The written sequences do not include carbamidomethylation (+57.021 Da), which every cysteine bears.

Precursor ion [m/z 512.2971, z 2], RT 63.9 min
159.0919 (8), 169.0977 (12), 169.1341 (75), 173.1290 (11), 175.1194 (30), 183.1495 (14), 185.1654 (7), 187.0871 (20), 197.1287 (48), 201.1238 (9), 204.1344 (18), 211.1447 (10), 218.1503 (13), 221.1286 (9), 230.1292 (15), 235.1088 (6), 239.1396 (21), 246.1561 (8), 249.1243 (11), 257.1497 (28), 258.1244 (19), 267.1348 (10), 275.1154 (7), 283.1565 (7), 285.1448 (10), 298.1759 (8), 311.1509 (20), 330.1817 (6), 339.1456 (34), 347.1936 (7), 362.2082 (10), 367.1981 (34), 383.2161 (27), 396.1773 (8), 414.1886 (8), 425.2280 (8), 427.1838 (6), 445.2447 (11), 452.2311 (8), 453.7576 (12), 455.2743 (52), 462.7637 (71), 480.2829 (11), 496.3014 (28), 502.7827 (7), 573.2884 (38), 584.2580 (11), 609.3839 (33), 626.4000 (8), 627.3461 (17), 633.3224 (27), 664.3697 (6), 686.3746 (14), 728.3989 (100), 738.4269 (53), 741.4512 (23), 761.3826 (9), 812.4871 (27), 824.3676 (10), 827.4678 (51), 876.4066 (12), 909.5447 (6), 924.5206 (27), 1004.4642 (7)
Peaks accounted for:
| m/z | ion |
|---|---|
| 204.1344 | y2 |
| 367.1981 | y3 |
| 480.2829 | y4 |
| 627.3461 | y5 |
| 728.3989 | y6 |
| 827.4678 | y7 |
| 924.5206 | y8 |
| 462.7637 | y8^2 |
| 197.1287 | b2 |
| 453.7576 | y8-H2O^2 |
| 169.1341 | a2 |
| 298.1759 | int(PVT) |
| 362.2082 | int(TFI) |
| 445.2447 | int(PVTF) |
Possible peptides: {"VPVTFIYGK": "99%"}
Modified residues: none; Chemical formula: C51H78N10O12; Monoisotopic mass: 1022.5801 Da; Mass error: -0.4 ppm; Explained intensity: 38%; Species: Chlamydomonas reinhardtii; Order taken from the database: G8-K9
Probable second peptide in the scan: IPAGPDLIVK (2+, m/z 511.82): b2 211.1447, b7 664.3697, y7 741.4512, y8 812.4871, y9 909.5447

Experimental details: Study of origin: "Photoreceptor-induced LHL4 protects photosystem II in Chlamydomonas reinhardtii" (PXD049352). The biological material was derived from Chlamydomonas reinhardtii. The digesting enzyme was trypsin. Data were collected on Orbitrap Exploris 480.